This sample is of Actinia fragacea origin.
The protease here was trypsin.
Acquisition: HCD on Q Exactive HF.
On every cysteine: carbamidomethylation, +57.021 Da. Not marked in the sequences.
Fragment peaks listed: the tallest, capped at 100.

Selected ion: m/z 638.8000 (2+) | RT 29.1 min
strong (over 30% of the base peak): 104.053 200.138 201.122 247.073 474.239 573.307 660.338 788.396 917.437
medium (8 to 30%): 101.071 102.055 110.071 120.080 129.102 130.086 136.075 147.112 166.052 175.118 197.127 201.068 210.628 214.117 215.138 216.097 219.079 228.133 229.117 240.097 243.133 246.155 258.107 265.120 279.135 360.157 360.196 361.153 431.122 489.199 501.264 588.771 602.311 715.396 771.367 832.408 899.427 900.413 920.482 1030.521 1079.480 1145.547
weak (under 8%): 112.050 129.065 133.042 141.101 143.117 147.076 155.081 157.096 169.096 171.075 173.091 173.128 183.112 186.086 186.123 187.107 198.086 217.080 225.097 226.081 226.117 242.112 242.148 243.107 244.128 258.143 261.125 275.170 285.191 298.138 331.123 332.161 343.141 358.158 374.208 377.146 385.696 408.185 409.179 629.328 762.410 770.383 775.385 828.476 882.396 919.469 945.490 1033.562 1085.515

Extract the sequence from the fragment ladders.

For precursor m/z 638.8000 and charge 2+: neutral mass 1275.585 Da.

Beginning at water plus a proton (19.018), read the y ions from the C-terminus:
y1 175.118: +156.100 = R
y2 246.155: +71.037 = A
y3 360.196: +114.041 = N
y4 474.239: +114.043 = N
y5 573.307: +99.068 = V
y6 660.338: +87.031 = S
y7 788.396: +128.058 = Q
y8 917.437: +129.041 = E
y9 1030.521: +113.084 = L/I
y10 1145.547: +115.026 = D
MH+ minus the last y ion: 131.05 = M

Beginning at a proton (1.007), read the b ions from the N-terminus:
b2 247.073: +246.066 = perhaps D + M (order unknown)
b3 360.157: +113.084 = L/I
b4 489.199: +129.042 = E

For the matched peptide, MDIEQSVNNAR, the calculated mass is 1275.588 Da. The steps do not tell L from I, so the letters chosen there are not shown by the ladders.

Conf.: 0.99
Labelled peaks: 175.12 [y1] | 246.16 [y2] | 360.20 [y3] | 474.24 [y4] | 573.31 [y5] | 660.34 [y6] | 788.40 [y7] | 917.44 [y8] | 1030.52 [y9] | 1145.55 [y10] | 247.07 [b2] | 360.16 [b3] | 489.20 [b4] | 770.38 [y7-H2O] | 771.37 [y7-NH3] | 385.70 [y7-H2O^2] | 899.43 [y8-H2O] | 900.41 [y8-NH3] | 219.08 [a2] | 332.16 [a3] | 169.10 [int. SV-H2O] | 186.09 [int. NA] | 186.12 [int. VN-CO] | 187.11 [int. SV] | 198.09 [int. QS-H2O] | 201.12 [int. DI-CO] | 214.12 [int. VN] | 215.14 [int. IE-CO] | 216.10 [int. QS] | 229.12 [int. DI] | 240.10 [int. EQ-H2O] | 243.13 [int. IE] | 258.11 [int. EQ] | 358.16 [int. DIE] | 101.07 [imm. Q] | 102.06 [imm. E] | 104.05 [imm. M]